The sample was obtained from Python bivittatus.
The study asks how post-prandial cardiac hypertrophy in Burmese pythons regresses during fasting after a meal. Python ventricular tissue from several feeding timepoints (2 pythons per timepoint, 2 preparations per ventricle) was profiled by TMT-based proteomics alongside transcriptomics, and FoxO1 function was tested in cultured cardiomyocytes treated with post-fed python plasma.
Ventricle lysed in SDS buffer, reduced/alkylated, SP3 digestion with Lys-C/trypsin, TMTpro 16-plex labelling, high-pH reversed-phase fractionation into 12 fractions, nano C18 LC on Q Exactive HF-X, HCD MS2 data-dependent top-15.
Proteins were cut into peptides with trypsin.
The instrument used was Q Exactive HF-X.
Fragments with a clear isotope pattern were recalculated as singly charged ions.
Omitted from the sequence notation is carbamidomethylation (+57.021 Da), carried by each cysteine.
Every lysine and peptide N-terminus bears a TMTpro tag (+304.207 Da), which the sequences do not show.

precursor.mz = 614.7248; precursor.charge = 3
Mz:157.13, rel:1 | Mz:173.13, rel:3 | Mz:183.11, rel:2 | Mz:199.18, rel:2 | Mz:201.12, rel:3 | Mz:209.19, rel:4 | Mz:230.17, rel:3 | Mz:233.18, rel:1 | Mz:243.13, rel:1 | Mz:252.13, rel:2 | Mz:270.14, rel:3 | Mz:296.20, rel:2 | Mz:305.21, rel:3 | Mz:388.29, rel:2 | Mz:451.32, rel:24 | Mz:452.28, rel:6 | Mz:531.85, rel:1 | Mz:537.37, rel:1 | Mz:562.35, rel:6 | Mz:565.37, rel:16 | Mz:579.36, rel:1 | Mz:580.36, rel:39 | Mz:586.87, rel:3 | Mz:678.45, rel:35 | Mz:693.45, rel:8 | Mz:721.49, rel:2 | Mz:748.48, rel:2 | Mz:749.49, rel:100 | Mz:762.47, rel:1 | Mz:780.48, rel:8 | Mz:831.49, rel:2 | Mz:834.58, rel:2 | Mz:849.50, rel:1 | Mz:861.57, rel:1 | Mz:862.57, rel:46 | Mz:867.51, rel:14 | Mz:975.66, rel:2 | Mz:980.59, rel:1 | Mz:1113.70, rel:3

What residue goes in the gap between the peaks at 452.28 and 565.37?
Gap of 113.09 observed, consistent with residue mass 113.08 for leucine or isoleucine (L/I).

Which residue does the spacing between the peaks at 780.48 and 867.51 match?
With a residue mass of 87.03, serine (S) matches the gap of 87.03.

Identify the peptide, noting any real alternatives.
FLLAIISSLEK - near certain

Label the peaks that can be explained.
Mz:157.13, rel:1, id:? | Mz:173.13, rel:3, id:internal IS-CO | Mz:183.11, rel:2, id:internal IS-H2O | Mz:199.18, rel:2, id:? | Mz:201.12, rel:3, id:internal IS | Mz:209.19, rel:4, id:? | Mz:230.17, rel:3, id:? | Mz:233.18, rel:1, id:? | Mz:243.13, rel:1, id:internal LE | Mz:252.13, rel:2, id:? | Mz:270.14, rel:3, id:? | Mz:296.20, rel:2, id:? | Mz:305.21, rel:3, id:cleaved tag | Mz:388.29, rel:2, id:? | Mz:451.32, rel:24, id:y1+ | Mz:452.28, rel:6, id:b1+ | Mz:531.85, rel:1, id:? | Mz:537.37, rel:1, id:a2+ | Mz:562.35, rel:6, id:y2-H2O+ | Mz:565.37, rel:16, id:b2+ | Mz:579.36, rel:1, id:? | Mz:580.36, rel:39, id:y2+ | Mz:586.87, rel:3, id:? | Mz:678.45, rel:35, id:b3+ | Mz:693.45, rel:8, id:y3+ | Mz:721.49, rel:2, id:a4+ | Mz:748.48, rel:2, id:? | Mz:749.49, rel:100, id:b4+ | Mz:762.47, rel:1, id:y4-H2O+ | Mz:780.48, rel:8, id:y4+ | Mz:831.49, rel:2, id:? | Mz:834.58, rel:2, id:a5+ | Mz:849.50, rel:1, id:y5-H2O+ | Mz:861.57, rel:1, id:? | Mz:862.57, rel:46, id:b5+ | Mz:867.51, rel:14, id:y5+ | Mz:975.66, rel:2, id:b6+ | Mz:980.59, rel:1, id:y6+ | Mz:1113.70, rel:3, id:?